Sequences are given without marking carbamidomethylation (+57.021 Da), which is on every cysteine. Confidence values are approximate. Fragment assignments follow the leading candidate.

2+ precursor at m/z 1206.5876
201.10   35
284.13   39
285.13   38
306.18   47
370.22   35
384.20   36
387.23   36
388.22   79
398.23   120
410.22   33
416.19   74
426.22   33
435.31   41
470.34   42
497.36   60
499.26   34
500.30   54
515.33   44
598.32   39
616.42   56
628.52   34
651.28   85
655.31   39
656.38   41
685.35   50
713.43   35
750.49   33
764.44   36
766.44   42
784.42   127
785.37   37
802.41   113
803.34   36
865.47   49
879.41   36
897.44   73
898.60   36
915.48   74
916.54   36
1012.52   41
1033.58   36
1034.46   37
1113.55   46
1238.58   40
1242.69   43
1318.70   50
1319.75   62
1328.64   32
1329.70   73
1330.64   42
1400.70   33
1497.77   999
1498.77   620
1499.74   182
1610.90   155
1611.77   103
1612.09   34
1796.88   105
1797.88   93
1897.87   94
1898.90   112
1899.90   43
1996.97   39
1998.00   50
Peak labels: 1497.77: y13+; 1498.77: y13+ iso1; 1610.90: y14+; 784.42: b9-H2O+; 398.23: b5-H2O+; 802.41: b9+; 1898.90: y17+ iso1; 1796.88: y16+; 1611.77: y14+ iso1; 1897.87: y17+; 1797.88: y16+ iso1; 651.28: y5+; 388.22: a5+; 915.48: b10+; 416.19: b5+; 1329.70: y11+; 897.44: b10-H2O+; 497.36: b6-H2O+; 616.42: b7+; 1998.00: y18+ iso1; 865.47: y7+; 306.18: y2+; 1113.55: y9+; 515.33: b6+; 1242.69: y10+; 1330.64: y11+ iso1; 435.31: y3+; 598.32: b7-H2O+; 1996.97: y18+; 655.31: b8-H2O+; 916.54: b10+ iso1; 803.34: b9+ iso1; 764.44: y6+; 898.60: b10-H2O+ iso1
Call: GASSIVTGEIPASETFTLSEEMR
Reliability: almost certain
PTMs: none; Mass error: +3.3 ppm; Protein match: Elongation factor 2 (fusA, A9A4F5); Location: 657-679

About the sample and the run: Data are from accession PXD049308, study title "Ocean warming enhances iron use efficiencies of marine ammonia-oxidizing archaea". Source organism: Nitrosopumilus maritimus SCM1. Sample details: strain: SCM1; material: whole cells; medium: trace metal clean medium with 1 mM ammonia. The sample was digested using trypsin. Tandem mass spectra were obtained on Orbitrap Fusion. Fragments were measured at unit resolution, so match them within 0.5 m/z.